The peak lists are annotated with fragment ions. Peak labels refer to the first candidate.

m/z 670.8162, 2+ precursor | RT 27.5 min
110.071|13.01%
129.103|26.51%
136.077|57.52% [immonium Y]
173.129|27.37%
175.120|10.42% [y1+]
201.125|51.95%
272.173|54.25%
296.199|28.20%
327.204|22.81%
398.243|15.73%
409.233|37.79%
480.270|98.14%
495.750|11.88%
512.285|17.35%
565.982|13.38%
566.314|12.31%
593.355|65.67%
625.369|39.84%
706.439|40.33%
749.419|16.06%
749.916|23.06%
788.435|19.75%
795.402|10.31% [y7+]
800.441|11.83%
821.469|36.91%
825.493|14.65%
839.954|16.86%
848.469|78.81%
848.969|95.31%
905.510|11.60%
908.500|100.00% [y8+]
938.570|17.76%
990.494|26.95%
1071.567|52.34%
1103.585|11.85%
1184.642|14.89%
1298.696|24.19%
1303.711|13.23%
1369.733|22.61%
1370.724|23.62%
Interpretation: DEGMLIDATYGR
Confidence: fairly high, 90%
Next best: -
Mods: none
Elemental formula: C56H89N15O21S
Mass error: +7.5 ppm
Share of listed intensity explained: 14%
Bond coverage: 3 of 11
Observed mass: 1339.618 Da
Further peaks fit a co-eluting peptide: LSIPTKANLYSDLIAHPR, charge 3, m/z 670.38; its peaks: b2+ at 201.13, y2+ at 272.17, y3+ at 409.23, y4+ at 480.27, y5+ at 593.36, y6+ at 706.44, b9+ at 938.57, y10+ at 1184.64

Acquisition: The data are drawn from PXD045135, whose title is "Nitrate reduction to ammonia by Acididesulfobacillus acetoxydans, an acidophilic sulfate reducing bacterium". Sample: Acididesulfobacillus acetoxydans. Sample conditions: strain: DSM 29876; material: cells; medium: anoxic basal medium with glycerol and yeast extract; time: mid-exponential phase; treatment: nitrate as electron acceptor (20 mM nitrate). Digested with trypsin. Instrument used: Orbitrap Exploris 480. Fragmentation used: HCD.